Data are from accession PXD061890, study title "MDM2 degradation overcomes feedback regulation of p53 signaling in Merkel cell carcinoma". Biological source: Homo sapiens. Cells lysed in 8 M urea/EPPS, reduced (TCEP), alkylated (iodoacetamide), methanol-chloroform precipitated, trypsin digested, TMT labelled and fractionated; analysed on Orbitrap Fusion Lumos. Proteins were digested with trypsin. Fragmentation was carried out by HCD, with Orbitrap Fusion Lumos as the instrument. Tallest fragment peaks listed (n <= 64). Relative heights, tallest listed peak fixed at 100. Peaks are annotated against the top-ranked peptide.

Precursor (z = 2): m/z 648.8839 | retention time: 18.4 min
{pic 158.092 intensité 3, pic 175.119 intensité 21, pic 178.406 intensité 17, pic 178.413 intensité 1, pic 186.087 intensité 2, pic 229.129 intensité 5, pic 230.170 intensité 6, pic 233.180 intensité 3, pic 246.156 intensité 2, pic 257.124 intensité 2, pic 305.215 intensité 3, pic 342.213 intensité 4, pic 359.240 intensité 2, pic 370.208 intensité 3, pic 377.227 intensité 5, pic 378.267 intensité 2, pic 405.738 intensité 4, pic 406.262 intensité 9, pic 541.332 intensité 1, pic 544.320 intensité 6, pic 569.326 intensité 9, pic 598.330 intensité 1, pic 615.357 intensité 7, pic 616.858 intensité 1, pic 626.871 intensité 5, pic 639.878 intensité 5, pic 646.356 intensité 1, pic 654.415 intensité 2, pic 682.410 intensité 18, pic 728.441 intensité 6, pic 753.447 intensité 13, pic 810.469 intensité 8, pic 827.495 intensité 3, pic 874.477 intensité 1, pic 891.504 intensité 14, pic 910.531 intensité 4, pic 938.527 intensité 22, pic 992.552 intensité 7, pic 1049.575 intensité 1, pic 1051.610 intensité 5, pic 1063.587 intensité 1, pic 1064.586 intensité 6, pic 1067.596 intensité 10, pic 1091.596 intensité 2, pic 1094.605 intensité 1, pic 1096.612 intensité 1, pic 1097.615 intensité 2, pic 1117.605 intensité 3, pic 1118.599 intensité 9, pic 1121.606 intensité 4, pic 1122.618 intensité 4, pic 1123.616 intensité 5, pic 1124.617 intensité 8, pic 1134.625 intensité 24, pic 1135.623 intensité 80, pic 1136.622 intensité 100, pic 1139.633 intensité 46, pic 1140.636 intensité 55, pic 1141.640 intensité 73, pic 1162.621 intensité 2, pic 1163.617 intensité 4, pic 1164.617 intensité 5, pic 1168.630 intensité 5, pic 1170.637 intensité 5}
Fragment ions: y1 +R at 175.119, y2 +A at 246.156, y3 +I at 359.240, y5 +GQ at 544.320, y6 +A at 615.357, y7 +L at 728.441, y8 +Y at 891.504, b1 +(tmtpro)-T at 406.262, b2 +Y at 569.326, b3 +L at 682.410, b4 +A at 753.447, b5 +G at 810.469, b6 +Q at 938.527, b7 +I at 1051.610, y1-NH3 at 158.092, y2-NH3 at 229.129, y3-NH3 at 342.213, y6-NH3 at 598.330, y8-NH3 at 874.477, a1 at 378.267, a2 at 541.332, a3 at 654.415, a6 at 910.531, precursor-H2O²⁺ at 639.878, AGQ internal at 257.124, LAGQ internal at 370.208, cleaved tag at 305.215
Best candidate: (tmtpro)-TYLAGQIAR
How sure: confident, 99%
Precursor error: +0.8 ppm | Matched intensity: 26% | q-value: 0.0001 | From protein: 28S rRNA (uridine-N(3))-methyltransferase (SPOUT1, Q5T280) | Species: Homo sapiens | Observed mass: 1295.753 Da | Order not fixed by the main ion series: none